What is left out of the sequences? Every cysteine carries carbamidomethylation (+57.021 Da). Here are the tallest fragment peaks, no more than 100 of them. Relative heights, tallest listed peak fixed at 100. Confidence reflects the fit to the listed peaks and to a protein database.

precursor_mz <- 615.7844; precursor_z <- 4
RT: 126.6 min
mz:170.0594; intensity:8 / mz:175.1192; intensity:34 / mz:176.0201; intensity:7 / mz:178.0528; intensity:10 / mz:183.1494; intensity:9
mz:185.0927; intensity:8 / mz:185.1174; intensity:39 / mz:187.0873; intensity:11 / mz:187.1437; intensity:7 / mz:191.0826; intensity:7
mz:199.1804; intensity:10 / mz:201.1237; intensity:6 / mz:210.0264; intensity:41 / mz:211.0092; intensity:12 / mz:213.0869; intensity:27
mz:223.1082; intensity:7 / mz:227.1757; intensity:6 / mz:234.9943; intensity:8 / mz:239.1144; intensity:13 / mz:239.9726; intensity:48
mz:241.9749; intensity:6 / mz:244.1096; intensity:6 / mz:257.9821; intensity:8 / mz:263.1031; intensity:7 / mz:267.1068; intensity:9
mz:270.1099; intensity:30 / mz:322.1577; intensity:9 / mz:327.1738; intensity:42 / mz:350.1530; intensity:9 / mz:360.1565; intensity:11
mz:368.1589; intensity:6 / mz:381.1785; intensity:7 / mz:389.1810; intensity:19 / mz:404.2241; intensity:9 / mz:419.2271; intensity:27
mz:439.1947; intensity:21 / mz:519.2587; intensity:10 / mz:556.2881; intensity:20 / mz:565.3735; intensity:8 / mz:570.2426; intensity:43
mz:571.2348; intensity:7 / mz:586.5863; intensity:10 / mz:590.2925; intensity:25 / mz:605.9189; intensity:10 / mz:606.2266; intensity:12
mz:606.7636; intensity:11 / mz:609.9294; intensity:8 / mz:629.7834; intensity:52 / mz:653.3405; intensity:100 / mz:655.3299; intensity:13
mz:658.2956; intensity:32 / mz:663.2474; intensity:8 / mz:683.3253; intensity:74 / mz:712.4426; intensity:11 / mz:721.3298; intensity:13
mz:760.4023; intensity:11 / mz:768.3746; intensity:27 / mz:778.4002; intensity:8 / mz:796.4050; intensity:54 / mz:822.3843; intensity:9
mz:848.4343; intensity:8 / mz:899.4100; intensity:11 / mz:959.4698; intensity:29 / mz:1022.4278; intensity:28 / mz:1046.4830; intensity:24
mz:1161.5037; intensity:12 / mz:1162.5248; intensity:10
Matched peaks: y4 at 419.2271, y5 at 556.2881, y6 at 653.3405, y6^2+ at 327.1738, y7 at 768.3746, y8 at 899.4100, y9 at 1046.4830, y10 at 1161.5037, y11^2+ at 629.7834, y12^2+ at 658.2956, b2 at 239.1144, b3 at 368.1589, b4 at 439.1947, b5 at 570.2426, b6 at 683.3253, b7 at 796.4050, b8 at 959.4698, y2-NH3 at 201.1237, b3-H2O at 350.1530, b7-H2O at 778.4002, a6 at 655.3299, int(PD-CO) at 185.0927, int(LL-CO) at 199.1804, int(PD) at 213.0869, int(LL) at 227.1757, int(WG) at 244.1096, int(DF) at 263.1031, int(GPD) at 270.1099, int(PDF) at 360.1565, int(PDFMD) at 606.2266
Best candidate: THEAMLLYWGPDFMDPHSNAK (confidence 99%)
Mods: none
Elemental formula: C111H158N28O32S2
Calculated mass: 2459.1038 Da
Explained intensity: 60%
Bonds covered: 16 of 20
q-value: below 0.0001
Order taken from the database: T1-H2, S18-K21

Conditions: Digestion protease: trypsin. Instrument | Q Exactive.